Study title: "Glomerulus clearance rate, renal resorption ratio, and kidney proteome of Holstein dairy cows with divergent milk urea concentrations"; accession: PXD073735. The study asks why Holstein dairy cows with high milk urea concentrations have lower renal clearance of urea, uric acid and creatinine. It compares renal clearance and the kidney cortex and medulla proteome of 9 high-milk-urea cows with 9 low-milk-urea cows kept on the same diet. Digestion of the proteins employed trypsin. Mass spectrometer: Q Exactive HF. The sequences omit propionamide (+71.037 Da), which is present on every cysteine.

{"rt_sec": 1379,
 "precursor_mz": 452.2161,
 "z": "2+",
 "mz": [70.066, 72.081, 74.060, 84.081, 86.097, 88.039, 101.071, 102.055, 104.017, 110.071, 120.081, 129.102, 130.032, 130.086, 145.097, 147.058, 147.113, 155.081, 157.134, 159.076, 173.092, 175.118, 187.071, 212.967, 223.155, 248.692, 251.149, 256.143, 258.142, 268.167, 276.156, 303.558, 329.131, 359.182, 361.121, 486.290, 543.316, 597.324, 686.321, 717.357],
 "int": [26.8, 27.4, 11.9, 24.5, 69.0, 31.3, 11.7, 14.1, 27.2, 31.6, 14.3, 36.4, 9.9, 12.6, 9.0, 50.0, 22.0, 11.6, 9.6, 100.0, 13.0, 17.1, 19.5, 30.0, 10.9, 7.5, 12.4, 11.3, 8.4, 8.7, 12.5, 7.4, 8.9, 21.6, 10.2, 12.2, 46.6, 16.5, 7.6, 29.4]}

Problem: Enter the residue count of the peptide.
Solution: Number of residues: 8.

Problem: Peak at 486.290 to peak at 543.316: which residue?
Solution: The distance between the peaks is 57.026, which fits the residue mass of glycine (G), 57.021.

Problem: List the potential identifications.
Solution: DACGPLEK
Posterior probability: 99%

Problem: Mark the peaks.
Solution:
70.066 imm. P
84.081 imm. K-17
86.097 imm. L/I
88.039 a1
102.055 imm. E
129.102 y1-18
130.086 y1-17
147.113 y1
155.081 internal-GP
159.076 a2
187.071 b2
258.142 y2-18
268.167 internal-GPL
276.156 y2
359.182 y6^2+
361.121 b3
486.290 y4
543.316 y5
717.357 y6

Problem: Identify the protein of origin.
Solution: Alpha-1-acid glycoprotein (ORM1, Q3SZR3), residues 182 to 189; number of other genes with the same peptide: 1.

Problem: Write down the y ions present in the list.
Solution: y1, y2, y4, y5 and y6.

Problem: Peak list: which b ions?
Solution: b2 and b3.

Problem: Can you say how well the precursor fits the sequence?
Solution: Calc. m/z 452.2157, error +1.0 ppm.